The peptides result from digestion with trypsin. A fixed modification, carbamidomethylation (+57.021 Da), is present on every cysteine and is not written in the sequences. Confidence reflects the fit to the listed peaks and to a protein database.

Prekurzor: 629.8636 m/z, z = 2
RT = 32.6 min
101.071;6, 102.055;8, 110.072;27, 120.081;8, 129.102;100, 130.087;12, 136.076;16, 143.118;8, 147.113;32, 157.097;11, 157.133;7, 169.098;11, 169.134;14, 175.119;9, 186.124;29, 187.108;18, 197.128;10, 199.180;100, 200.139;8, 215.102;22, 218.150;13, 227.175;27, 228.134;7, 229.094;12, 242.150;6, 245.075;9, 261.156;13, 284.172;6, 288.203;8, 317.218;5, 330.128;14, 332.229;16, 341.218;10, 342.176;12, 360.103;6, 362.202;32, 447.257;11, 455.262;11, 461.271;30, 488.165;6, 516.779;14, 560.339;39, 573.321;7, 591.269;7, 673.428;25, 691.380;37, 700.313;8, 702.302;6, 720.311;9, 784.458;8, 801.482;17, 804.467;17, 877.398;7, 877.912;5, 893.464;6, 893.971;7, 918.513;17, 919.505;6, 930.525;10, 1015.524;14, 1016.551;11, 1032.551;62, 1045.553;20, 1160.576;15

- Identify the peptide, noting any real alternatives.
  1. LINNIMLDGKK	secure

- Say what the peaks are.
  - a2, 199.180
- y1-H2O, 129.102
- y9, 1032.551
- y5, 560.339
- y6, 691.380
- y1, 147.113
- b2, 227.175
- y7, 804.467
- y8, 918.513
- y3, 332.229
- y9-NH3, 1015.524
- y9++, 516.779
- int(INN), 342.176
- y1-NH3, 130.087
- b4, 455.262
- y4, 447.257
- b3, 341.218
- y10++, 573.321